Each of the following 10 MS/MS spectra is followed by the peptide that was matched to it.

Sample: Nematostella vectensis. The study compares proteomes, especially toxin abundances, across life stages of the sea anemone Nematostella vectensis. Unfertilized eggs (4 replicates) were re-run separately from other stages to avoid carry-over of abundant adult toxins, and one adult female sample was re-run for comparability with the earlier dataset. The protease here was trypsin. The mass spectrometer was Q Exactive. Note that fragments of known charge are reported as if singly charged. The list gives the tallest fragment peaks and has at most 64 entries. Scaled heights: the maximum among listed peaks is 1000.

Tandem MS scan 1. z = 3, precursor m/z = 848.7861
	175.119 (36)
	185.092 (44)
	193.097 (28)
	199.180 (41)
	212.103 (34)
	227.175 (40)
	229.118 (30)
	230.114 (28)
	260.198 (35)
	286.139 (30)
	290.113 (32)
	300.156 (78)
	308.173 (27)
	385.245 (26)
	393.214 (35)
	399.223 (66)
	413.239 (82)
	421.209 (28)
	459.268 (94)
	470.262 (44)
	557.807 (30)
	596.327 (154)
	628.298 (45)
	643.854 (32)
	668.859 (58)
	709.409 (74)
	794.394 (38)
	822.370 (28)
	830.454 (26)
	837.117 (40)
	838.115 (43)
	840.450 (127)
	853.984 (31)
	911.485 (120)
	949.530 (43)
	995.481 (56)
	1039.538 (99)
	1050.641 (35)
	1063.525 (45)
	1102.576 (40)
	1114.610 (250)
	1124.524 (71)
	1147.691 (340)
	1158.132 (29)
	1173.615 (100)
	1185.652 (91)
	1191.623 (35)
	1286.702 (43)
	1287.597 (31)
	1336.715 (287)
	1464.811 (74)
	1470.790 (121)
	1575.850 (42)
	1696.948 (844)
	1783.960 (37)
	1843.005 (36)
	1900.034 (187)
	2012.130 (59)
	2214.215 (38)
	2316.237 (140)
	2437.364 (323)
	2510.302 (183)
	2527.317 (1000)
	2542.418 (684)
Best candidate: QTTSNLGHLQKPSIQAMIHGLNR - 99%
Monoisotopic mass: 2543.3391 Da
Mass error: -1.0 ppm
Explained intensity: 24%
From protein: 26S proteasome non-ATPase regulatory subunit 14 (NEMVEDRAFT_v1g239961, A7RQF7)
Protein positions: 177-199
Order not shown by the fragments: Q1-T2, S4-L6, H8-Q10, P12-I14, G20-N22
Matched peaks: 1336.715 y12, 1900.034 y17, 596.327 y5, 840.450 y7, 911.485 y8, 1039.538 y9, 459.268 y4, 709.409 y6, 1464.811 y13, 668.859 y12^2, 1063.525 b10-NH3, 628.298 b6-NH3, 1575.850 y14-NH3, 2214.215 y20, 175.119 y1, 1843.005 y16, 1191.623 b11-NH3, 212.103 b2-H2O, 1158.132 y21^2, 822.370 b8-NH3, 230.114 b2, 308.173 LGH internal

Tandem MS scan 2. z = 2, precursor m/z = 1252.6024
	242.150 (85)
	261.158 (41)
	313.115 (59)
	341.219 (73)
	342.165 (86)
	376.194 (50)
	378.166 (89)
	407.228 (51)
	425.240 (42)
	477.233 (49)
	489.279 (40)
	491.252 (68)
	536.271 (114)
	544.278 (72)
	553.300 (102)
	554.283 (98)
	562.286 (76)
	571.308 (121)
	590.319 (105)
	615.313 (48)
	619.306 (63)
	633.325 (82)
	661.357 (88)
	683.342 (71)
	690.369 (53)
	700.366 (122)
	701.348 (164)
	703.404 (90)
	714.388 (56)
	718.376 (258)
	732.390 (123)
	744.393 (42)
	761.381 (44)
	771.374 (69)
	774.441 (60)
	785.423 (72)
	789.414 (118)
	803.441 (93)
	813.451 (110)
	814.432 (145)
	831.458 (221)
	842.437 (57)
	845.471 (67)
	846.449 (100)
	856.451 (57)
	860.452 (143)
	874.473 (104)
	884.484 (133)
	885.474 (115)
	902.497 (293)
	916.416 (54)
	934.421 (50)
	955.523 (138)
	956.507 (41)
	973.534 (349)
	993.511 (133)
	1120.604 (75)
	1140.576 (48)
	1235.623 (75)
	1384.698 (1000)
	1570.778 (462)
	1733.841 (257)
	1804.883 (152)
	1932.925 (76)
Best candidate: DGGTIQQAYWPFFFGSGGVIGSGR - 90%
Monoisotopic mass: 2503.1921 Da
Mass error: -0.7 ppm
Explained intensity: 36%
From protein: Epimerase family protein SDR39U1 (NEMVEDRAFT_v1g161857, A7RRE4)
Protein positions: 198-221
Order not shown by the fragments: D1-Q6, P11-F12, S16-V19, G21-R24
Matched peaks: 1384.698 y14, 1570.778 y15, 1733.841 y16, 1804.883 y17, 993.511 y11, 789.414 y9, 846.449 y10, 562.286 y12-NH3^2, 1932.925 y18, 771.374 b8, 313.115 b4-H2O, 916.416 b9-H2O, 934.421 b9, 376.194 y4, 1140.576 y12, 489.279 y5

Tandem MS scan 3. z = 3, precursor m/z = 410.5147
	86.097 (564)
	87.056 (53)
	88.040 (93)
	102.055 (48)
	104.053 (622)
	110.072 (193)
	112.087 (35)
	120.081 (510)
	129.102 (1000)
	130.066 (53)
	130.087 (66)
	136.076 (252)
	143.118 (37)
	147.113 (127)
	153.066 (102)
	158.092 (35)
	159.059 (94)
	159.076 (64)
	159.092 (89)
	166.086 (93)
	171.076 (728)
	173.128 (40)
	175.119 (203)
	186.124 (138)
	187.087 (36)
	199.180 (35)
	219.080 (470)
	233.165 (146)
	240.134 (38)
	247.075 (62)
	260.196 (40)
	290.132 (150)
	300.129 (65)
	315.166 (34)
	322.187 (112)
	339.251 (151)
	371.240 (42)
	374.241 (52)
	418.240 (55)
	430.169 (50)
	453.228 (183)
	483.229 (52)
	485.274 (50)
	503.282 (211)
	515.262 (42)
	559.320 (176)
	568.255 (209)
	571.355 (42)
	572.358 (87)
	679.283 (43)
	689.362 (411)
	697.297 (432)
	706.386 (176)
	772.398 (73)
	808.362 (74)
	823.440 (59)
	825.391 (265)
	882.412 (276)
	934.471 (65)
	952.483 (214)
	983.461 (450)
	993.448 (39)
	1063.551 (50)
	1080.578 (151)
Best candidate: DMTGKEDMFR - 99%
Monoisotopic mass: 1228.5216 Da
Mass error: +0.5 ppm
Explained intensity: 40%
From protein: Coatomer subunit gamma (NEMVEDRAFT_v1g186367, A7S6Q5)
Protein positions: 112-121
Order not shown by the fragments: D1-M2
Matched peaks: 104.053 imm M, 120.081 imm F, 219.080 a2, 983.461 y8, 697.297 y5, 882.412 y7, 825.391 y6, 568.255 y4, 175.119 y1, 453.228 y3, 322.187 y2, 88.040 a1, 808.362 y6-NH3, 247.075 b2, 483.229 y8-H2O^2, 102.055 imm E, 679.283 y5-H2O, 112.087 imm R-NH3, 158.092 y1-NH3, 315.166 GKE internal

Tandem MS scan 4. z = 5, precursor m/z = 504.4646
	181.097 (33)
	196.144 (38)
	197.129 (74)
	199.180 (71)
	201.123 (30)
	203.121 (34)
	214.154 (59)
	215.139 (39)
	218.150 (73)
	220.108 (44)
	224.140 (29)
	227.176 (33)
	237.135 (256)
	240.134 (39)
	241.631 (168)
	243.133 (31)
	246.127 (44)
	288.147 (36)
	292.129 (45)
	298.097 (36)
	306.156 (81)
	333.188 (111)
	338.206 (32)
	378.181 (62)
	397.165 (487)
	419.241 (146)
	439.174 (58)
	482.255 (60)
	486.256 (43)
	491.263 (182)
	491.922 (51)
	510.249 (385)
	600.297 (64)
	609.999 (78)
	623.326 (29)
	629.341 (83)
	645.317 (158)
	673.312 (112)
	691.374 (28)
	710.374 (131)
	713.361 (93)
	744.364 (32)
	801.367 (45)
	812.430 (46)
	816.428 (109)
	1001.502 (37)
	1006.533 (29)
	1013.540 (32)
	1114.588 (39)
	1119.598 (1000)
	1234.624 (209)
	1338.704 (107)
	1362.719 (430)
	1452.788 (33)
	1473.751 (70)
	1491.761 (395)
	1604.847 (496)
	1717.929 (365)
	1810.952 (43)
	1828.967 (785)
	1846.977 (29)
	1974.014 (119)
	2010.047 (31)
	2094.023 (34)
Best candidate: VHC[+57.0215]LYQLLEKDFRPLDLC[+57.0215]AK - 99%
Monoisotopic mass: 2517.2872 Da
Mass error: -0.2 ppm
Explained intensity: 73%
From protein: Eukaryotic translation initiation factor 3 subunit A (v1g190699, A7SK48)
Protein positions: 395-414
Order not shown by the fragments: V1-H2, F12-R13, P14-D16, A19-K20
Matched peaks: 1119.598 y9, 1828.967 y15-NH3, 1604.847 y13, 397.165 b3, 1362.719 y11, 1491.761 y12, 510.249 b4, 1717.929 y14, 237.135 b2, 1234.624 y10, 491.263 y4, 645.317 a5, 673.312 b5, 816.428 y7, 218.150 y2, 199.180 LL-CO internal, 1473.751 y12-H2O, 378.181 y3, 482.255 a4, 292.129 YQ internal, 801.367 b6, 486.256 LEKD internal, 215.139 LE-CO internal, 298.097 HC[+57.0215] internal, 227.176 LL internal, 243.133 LE internal, 201.123 y2-NH3

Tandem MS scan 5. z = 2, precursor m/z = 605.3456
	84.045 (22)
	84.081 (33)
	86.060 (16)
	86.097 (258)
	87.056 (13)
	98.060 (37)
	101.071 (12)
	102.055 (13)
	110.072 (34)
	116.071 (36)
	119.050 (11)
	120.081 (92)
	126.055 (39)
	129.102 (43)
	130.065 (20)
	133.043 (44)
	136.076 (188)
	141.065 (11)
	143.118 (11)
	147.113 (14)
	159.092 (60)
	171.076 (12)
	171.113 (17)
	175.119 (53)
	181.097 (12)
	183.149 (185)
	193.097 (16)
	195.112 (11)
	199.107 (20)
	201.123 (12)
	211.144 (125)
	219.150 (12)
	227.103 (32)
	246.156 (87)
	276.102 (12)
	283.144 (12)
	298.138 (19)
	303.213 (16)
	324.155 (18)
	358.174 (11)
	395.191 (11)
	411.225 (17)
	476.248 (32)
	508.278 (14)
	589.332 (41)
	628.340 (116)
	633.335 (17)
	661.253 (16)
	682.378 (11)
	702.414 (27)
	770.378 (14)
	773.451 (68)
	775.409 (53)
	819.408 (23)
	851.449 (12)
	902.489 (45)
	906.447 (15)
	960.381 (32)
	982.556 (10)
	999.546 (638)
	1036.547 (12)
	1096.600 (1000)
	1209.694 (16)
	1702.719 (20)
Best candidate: IPPEALITEAR - 99%
Monoisotopic mass: 1208.6765 Da
Mass error: +0.1 ppm
Explained intensity: 70%
From protein: Uncharacterized protein (NEMVEDRAFT_v1g160405, A7RM62)
Protein positions: 145-155
Order not shown by the fragments: T8-E9
Matched peaks: 1096.600 y10, 999.546 y9, 86.097 imm L/I, 183.149 a2, 211.144 b2, 246.156 y2, 773.451 y7, 175.119 y1, 902.489 y8, 589.332 y5, 227.103 PE internal, 476.248 y4, 702.414 y6, 84.045 imm E-H2O, 199.107 PE-CO internal, 298.138 PEA internal, 324.155 PPE internal, 411.225 PEAL internal, 508.278 b5, 102.055 imm E, 395.191 PPEA internal, 358.174 y3-NH3, 195.112 PP internal

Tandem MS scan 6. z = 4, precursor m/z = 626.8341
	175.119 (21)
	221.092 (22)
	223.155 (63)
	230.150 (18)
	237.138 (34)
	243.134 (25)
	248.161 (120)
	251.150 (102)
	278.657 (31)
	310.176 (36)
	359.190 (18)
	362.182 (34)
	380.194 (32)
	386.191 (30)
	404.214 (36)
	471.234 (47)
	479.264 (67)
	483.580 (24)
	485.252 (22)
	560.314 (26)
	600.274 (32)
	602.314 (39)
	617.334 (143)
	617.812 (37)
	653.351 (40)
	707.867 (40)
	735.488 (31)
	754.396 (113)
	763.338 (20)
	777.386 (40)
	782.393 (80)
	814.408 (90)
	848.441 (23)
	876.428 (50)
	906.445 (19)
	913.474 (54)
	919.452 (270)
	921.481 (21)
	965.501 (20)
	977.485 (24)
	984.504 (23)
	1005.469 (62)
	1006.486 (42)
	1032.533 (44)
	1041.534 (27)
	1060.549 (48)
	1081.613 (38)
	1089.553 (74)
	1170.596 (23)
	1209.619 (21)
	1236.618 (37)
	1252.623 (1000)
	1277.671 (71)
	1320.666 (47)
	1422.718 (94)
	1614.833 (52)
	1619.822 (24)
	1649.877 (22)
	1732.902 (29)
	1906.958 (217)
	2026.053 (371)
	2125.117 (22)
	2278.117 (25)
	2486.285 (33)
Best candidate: HLEVPSGGISLHHVSSIHGSAINR - 99%
Monoisotopic mass: 2503.3044 Da
Mass error: +1.2 ppm
Explained intensity: 30%
From protein: Phytanoyl-CoA dioxygenase (NEMVEDRAFT_v1g238707, A7RJA0)
Protein positions: 239-262
Order not shown by the fragments: H1-L2, P5-S6, S10-L11, H13-V14, S15-I17, S20-N23
Matched peaks: 2026.053 y20, 617.334 y6, 754.396 y7, 251.150 b2, 1277.671 y12, 479.264 b4, 223.155 a2, 1614.833 y15, 707.867 y13^2, 777.386 b8, 362.182 b3-H2O, 380.194 b3, 1732.902 b17-H2O, 1041.534 y10, 560.314 y5, 1619.822 b16-H2O, 2125.117 y21, 921.481 y18^2, 175.119 y1, 1209.619 b12-H2O

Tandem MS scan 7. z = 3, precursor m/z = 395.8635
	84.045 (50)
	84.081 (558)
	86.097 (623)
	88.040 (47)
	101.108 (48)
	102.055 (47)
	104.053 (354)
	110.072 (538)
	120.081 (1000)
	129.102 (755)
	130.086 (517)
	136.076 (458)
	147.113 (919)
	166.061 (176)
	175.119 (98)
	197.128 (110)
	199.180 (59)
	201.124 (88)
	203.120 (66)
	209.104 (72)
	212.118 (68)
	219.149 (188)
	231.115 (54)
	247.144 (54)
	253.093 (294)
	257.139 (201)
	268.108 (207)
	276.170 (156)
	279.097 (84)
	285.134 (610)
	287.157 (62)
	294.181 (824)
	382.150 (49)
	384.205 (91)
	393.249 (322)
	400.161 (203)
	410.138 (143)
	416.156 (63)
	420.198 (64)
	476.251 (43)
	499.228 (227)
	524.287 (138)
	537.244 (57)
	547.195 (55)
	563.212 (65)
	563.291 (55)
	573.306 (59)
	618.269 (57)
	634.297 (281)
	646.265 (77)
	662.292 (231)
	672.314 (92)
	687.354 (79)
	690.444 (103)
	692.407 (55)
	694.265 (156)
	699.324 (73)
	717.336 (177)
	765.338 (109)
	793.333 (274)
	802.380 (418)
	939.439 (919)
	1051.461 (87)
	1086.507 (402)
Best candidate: VFHDYMVFK - 99%
Monoisotopic mass: 1184.5689 Da
Mass error: -0.2 ppm
Explained intensity: 81%
Order not shown by the fragments: none
Matched peaks: 120.081 imm F, 939.439 y7, 147.113 y1, 294.181 y2, 129.102 y1-H2O, 285.134 FH internal, 84.081 imm K-NH3, 110.072 imm H, 130.086 y1-NH3, 136.076 imm Y, 802.380 y6, 1086.507 y8, 104.053 imm M, 393.249 y3, 253.093 HD internal, 634.297 a5, 793.333 b6, 662.292 b5, 499.228 b4, 400.161 FHD internal, 257.139 FH-CO internal, 219.149 a2, 276.170 y2-H2O, 410.138 DYM internal, 524.287 y4, 197.128 y3^2, 765.338 a6, 384.205 b3, 279.097 DY internal, 687.354 y5, 203.120 MV-CO internal, 416.156 HDY internal, 547.195 HDYM internal, 231.115 MV internal, 247.144 b2, 101.108 imm K, 88.040 imm D

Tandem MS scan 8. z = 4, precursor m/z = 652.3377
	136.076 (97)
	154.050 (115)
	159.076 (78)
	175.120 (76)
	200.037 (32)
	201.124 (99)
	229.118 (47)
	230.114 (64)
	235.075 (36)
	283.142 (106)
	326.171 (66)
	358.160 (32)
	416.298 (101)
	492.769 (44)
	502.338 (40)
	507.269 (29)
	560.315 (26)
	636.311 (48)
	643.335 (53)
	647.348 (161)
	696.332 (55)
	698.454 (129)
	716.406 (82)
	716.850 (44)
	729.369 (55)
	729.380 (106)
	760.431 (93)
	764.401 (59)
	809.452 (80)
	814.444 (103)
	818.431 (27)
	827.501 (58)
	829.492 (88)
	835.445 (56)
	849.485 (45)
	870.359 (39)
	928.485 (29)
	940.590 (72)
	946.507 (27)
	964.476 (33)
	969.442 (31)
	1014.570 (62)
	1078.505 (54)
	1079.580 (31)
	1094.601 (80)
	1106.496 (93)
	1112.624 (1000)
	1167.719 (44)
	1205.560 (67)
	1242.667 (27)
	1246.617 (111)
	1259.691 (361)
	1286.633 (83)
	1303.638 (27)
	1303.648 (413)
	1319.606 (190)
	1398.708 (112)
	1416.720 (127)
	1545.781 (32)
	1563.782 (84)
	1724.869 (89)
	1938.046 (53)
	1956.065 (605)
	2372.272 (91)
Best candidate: SM[+15.9949]PGNTNRDDVHVNILEPVIITR - 90%
Monoisotopic mass: 2605.3282 Da
Mass error: -2.5 ppm
Explained intensity: 8%
From protein: Uncharacterized protein (NEMVEDRAFT_v1g247592, A7SV43)
Protein positions: 279-301
Order not shown by the fragments: S1-M2, P3-V13, N14-I15, P18-V19, I20-T22
Matched peaks: 698.454 y6, 2372.272 y21, 175.120 y1, 940.590 y8, 827.501 y7, 1167.719 y10, 502.338 y4, 235.075 b2

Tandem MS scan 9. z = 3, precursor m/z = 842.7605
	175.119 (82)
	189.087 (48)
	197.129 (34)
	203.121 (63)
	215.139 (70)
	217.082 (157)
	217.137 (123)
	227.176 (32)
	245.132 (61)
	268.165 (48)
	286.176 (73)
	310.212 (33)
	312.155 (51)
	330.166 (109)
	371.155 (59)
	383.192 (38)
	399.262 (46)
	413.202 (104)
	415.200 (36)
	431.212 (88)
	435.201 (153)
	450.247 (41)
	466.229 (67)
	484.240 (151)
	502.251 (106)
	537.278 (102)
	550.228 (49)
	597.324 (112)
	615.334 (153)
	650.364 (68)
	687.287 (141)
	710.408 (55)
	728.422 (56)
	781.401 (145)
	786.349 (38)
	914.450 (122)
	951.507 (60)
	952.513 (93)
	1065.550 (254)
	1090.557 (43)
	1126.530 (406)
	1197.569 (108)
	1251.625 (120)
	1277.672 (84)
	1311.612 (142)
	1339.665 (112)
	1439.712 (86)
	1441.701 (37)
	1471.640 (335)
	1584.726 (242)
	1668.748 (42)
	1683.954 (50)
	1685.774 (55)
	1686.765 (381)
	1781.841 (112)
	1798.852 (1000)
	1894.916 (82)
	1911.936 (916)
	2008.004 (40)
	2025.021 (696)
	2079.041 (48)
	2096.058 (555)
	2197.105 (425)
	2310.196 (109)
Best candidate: TDLTALILTLC[+57.0215]NAPDKVHDMER - 99%
Monoisotopic mass: 2525.2618 Da
Mass error: -0.8 ppm
Explained intensity: 77%
From protein: RING-type E3 ubiquitin transferase (NEMVEDRAFT_v1g244505, A7SDG7)
Protein positions: 254-275
Order not shown by the fragments: T1-D2, P14-D15, M20-E21
Matched peaks: 1798.852 y15, 1911.936 y16, 2025.021 y17, 2096.058 y18, 2197.105 y19, 1126.530 y9, 1471.640 y12, 1584.726 y13, 217.082 b2, 435.201 y3, 615.334 b6, 484.240 b5-H2O, 1311.612 y11, 687.287 y5, 914.450 y7, 597.324 b6-H2O, 1781.841 y15-NH3, 2310.196 y20, 330.166 b3, 1197.569 y10, 502.251 b5, 413.202 b4-H2O, 431.212 b4, 1894.916 y16-NH3, 175.119 y1, 286.176 LTA internal, 215.139 LT internal, 728.422 b7, 710.408 b7-H2O, 1685.774 y14, 312.155 b3-H2O, 550.228 y4, 268.165 LTA-H2O internal, 2079.041 y18-NH3, 189.087 a2, 399.262 LTAL internal, 1668.748 y14-NH3, 2008.004 y17-NH3, 786.349 y6, 197.129 LT-H2O internal, 227.176 LI internal

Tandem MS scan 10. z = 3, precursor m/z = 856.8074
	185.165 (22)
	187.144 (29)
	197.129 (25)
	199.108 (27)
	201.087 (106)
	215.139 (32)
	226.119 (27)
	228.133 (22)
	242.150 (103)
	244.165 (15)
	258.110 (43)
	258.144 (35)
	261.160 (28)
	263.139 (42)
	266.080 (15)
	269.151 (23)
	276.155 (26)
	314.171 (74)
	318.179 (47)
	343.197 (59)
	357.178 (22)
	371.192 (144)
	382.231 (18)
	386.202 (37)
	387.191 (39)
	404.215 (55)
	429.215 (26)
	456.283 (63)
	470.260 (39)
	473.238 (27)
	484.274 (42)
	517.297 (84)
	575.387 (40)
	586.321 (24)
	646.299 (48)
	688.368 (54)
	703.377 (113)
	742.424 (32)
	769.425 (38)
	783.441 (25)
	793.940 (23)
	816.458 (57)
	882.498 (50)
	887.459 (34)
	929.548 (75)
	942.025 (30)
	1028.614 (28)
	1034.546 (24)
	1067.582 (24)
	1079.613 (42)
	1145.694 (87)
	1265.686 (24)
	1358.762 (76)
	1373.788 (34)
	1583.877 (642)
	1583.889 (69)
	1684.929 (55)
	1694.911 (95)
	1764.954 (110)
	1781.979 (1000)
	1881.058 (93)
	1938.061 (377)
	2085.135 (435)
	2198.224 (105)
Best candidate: GLAELFGVPTPQSDKVLLWIQEK - 99%
Monoisotopic mass: 2567.3999 Da
Mass error: +0.2 ppm
Explained intensity: 83%
From protein: Opine dehydrogenase domain-containing protein (NEMVEDRAFT_v1g179381, A7RLH1)
Protein positions: 344-366
Order not shown by the fragments: G1-A3, P11-Q12, S13-K15, E22-K23
Matched peaks: 1781.979 y15, 1583.877 y13, 2085.135 y18, 1938.061 y17, 371.192 b4, 703.377 y5, 1764.954 y15-NH3, 201.087 AE internal, 2198.224 y19, 242.150 b3, 1881.058 y16, 517.297 y4, 1358.762 y11, 929.548 y7, 314.171 LAE internal, 456.283 a5, 343.197 a4, 816.458 y6, 404.215 y3, 1684.929 y14, 688.368 b7, 882.498 y15-H2O^2, 318.179 LFG internal, 258.110 QE internal, 484.274 b5, 387.191 y3-NH3, 769.425 b8-H2O, 386.202 y3-H2O, 258.144 y2-H2O, 1028.614 y8, 261.160 LF internal, 199.108 PT internal, 226.119 PQ internal, 276.155 y2, 783.441 y13-H2O^2, 197.129 VP internal, 1034.546 y18-NH3^2